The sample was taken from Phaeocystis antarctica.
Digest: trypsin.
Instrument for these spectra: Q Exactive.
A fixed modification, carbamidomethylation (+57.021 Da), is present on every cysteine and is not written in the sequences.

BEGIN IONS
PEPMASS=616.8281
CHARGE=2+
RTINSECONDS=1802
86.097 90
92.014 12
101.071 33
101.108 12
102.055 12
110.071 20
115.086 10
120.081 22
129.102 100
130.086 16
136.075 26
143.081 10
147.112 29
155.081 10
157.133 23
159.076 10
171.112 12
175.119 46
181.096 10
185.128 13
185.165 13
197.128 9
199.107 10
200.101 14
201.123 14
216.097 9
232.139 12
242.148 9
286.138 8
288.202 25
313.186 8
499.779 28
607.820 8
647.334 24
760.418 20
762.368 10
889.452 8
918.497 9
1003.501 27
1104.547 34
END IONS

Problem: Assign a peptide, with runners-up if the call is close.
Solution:
#1 KTNEITEELR, confident

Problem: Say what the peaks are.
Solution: 86.097 imm. L/I, 101.108 a1, 102.055 imm. E, 175.119 y1, 288.202 y2, 607.820 precursor-H2O^2, 647.334 y5, 760.418 y6, 889.452 y7, 1003.501 y8, 1104.547 y9

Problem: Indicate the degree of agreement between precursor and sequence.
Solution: The deviation from the calculated m/z of 616.8277 is +0.7 ppm.

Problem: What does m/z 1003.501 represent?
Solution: It is y8 at m/z 1003.501: the last 8 residues (NEITEELR), charge 1+.

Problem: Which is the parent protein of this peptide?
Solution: Chaperone protein DnaK (dnaK, G9FI63), residues 76 to 85.